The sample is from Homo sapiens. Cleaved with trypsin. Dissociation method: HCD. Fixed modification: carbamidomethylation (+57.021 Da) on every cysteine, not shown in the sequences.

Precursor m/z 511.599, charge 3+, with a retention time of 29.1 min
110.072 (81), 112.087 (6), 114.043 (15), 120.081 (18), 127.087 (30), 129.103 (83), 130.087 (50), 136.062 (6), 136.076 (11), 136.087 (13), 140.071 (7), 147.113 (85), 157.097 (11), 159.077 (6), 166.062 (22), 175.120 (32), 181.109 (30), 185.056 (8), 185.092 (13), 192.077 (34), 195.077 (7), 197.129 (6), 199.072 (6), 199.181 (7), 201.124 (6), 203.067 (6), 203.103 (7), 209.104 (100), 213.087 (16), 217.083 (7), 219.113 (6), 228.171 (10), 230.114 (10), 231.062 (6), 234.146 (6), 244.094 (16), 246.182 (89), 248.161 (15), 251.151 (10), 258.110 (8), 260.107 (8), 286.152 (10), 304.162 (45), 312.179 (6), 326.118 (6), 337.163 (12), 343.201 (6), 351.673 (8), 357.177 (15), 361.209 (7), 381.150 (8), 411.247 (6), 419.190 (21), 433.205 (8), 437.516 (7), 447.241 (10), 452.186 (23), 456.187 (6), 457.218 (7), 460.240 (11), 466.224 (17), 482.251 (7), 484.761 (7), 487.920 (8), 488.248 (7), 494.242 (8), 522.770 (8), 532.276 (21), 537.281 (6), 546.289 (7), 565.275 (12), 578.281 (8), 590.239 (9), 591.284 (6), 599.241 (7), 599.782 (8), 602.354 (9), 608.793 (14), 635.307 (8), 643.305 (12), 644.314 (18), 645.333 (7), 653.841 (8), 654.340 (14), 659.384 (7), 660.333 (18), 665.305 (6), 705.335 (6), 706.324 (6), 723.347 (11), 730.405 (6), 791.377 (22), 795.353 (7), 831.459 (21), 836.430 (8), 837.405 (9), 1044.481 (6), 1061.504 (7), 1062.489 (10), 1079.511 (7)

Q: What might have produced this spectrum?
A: AHQDIHTQLQDVK
Conf.: 99%

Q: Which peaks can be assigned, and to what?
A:
| m/z | ion |
|---|---|
| 147.113 | y1 |
| 246.182 | y2 |
| 361.209 | y3 |
| 181.109 | y3++ |
| 602.354 | y5 |
| 730.405 | y6 |
| 831.459 | y7 |
| 484.761 | y8++ |
| 487.920 | y12+++ |
| 209.104 | b2 |
| 337.163 | b3 |
| 452.186 | b4 |
| 565.275 | b5 |
| 351.673 | b6++ |
| 466.224 | b8++ |
| 522.770 | b9++ |
| 644.314 | b11++ |
| 129.103 | y1-H2O |
| 130.087 | y1-NH3 |
| 228.171 | y2-H2O |
| 343.201 | y3-H2O |
| 653.841 | y11-H2O++ |
| 654.340 | y11-NH3++ |
| 457.218 | b8-H2O++ |
| 578.281 | b10-NH3++ |
| 635.307 | b11-H2O++ |
| 537.281 | a5 |
| 230.114 | internal-TQ |
| 244.094 | internal-QD |
| 251.151 | internal-IH |
| 357.177 | internal-QDI |
| 381.150 | internal-HQD |
| 110.072 | H immonium |